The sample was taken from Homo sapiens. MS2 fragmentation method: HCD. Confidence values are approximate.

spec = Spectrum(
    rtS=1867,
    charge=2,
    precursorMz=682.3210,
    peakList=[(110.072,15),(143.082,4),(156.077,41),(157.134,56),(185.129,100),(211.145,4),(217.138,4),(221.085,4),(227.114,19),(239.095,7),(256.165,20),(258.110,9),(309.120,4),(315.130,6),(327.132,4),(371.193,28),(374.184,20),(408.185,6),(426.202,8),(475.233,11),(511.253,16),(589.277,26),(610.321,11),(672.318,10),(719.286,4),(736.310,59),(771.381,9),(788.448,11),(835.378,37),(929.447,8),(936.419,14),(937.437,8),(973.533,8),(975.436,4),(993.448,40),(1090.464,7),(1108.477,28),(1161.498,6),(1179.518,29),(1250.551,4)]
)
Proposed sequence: LAADGTVM[Oxidation]NTFAH (prob. 99%)
Chemical formula: C58H90N16O20S; Mass error: +2.7 ppm; Intensity explained: 89%; Bonds covered: 12 of 12; Protein match: Heat shock protein beta-7 (HSPB7, Q9UBY9); Residues the ladder does not order: none
Peaks accounted for:
110.07  immonium H
143.08  internal-AA
156.08  y1
157.13  a2
185.13  b2
227.11  y2
256.17  b3
258.11  internal-AAD
315.13  internal-AADG
371.19  b4
374.18  y3
475.23  y4
511.25  b6-H2O
589.28  y5
610.32  b7-H2O
719.29  y6-NH3
736.31  y6
771.38  y7-CH4SO
835.38  y7
929.45  y9-CH4SO
936.42  y8
975.44  y9-H2O
993.45  y9
1090.46  y10-H2O
1108.48  y10
1161.50  y11-H2O
1179.52  y11
1250.55  y12